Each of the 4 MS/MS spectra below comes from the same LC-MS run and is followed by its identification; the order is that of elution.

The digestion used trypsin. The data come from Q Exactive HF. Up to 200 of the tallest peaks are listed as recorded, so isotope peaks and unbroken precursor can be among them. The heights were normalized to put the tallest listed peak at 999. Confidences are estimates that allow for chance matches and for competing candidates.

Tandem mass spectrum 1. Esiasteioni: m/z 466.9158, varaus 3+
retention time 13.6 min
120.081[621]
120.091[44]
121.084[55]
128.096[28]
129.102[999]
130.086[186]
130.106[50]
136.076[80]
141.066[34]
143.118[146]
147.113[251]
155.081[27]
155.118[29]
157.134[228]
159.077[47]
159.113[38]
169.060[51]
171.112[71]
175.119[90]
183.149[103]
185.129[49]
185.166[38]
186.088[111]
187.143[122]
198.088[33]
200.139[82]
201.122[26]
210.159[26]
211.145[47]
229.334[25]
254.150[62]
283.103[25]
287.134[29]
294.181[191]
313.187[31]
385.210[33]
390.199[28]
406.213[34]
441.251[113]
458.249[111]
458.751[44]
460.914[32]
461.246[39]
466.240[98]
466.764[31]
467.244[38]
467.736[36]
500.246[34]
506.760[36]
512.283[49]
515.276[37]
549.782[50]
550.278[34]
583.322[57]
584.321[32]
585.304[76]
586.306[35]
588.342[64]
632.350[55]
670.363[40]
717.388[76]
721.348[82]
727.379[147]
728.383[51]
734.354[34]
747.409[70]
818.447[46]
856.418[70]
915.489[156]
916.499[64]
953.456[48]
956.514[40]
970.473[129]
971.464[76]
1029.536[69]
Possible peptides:
1. ALGQNPTEADVKR	0.95
Formula: C58H99N19O21 | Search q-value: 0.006
Assignments:
  175.119 y1
  588.342 y5
  717.388 y6
  818.447 y7
  915.489 y8
  458.249 y8^2
  1029.536 y9
  515.276 y9^2
  185.129 b2
  506.760 y9-NH3^2
  157.134 a2
  460.914 p-H2O^3
  461.246 p-NH3^3
  458.751 y8^2 13C
  916.499 y8 13C

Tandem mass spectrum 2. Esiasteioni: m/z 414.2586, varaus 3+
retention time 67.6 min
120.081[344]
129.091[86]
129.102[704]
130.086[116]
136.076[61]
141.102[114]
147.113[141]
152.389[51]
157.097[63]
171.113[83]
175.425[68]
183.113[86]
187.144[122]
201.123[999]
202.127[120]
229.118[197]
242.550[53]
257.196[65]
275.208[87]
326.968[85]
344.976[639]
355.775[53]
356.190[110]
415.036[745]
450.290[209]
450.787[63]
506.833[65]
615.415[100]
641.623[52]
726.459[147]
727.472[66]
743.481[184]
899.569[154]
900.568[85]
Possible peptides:
1. DLIGVQNLIKK	0.95
Formula: C56H101N15O16 | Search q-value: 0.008
Assignments:
  147.113 y1
  275.208 y2
  615.415 y5
  743.481 y6
  899.569 y8
  450.290 y8^2
  506.833 y9^2
  229.118 b2
  129.102 y1-H2O
  130.086 y1-NH3
  257.196 y2-H2O
  726.459 y6-NH3
  201.123 a2
  157.097 internal-GV
  171.113 internal-IG
  356.190 internal-QNL
  202.127 a2 13C
  450.787 y8^2 13C
  900.568 y8 13C

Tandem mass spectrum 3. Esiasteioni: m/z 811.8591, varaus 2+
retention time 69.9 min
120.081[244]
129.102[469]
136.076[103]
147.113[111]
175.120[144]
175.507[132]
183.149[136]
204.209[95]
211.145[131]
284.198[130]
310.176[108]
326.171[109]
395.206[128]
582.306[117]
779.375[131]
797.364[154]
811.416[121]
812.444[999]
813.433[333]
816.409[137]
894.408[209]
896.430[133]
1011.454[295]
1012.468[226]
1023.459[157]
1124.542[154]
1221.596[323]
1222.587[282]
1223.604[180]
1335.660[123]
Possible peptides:
1. GDNDPIDVC(+57.02)EIGYR	0.99
Formula: C67H103N19O26S | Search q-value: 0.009
Assignments:
  175.120 y1
  395.206 y3
  797.364 y6
  896.430 y7
  1011.454 y8
  1124.542 y9
  1221.596 y10
  326.171 internal-DPI
  136.076 Y immonium

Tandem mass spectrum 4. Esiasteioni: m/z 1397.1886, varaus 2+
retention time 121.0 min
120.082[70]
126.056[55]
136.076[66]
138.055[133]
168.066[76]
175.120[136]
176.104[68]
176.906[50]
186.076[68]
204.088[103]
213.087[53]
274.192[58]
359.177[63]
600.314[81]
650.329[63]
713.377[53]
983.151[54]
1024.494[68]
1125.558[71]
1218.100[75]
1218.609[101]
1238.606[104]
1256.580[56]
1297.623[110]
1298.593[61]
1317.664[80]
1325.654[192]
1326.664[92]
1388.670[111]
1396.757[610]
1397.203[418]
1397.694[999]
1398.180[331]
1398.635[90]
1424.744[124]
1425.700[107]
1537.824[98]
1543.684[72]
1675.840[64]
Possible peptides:
1. LMNPTYGDLNHLVSLTMSGVTTC(+57.02)LR	0.90
Formula: C119H197N33O38S3 | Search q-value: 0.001
Assignments:
  175.120 y1
  650.329 y5
  1024.494 y9
  1125.558 y10
  1238.606 y11
  1325.654 y12
  1424.744 y13
  1537.824 y14
  1218.100 y22^2
  359.177 b3
  1256.580 b11
  1388.670 p-NH3^2
  1397.203 p^2
  136.076 Y immonium
  1218.609 y22^2 13C
  1326.664 y12 13C
  1397.694 p^2 13C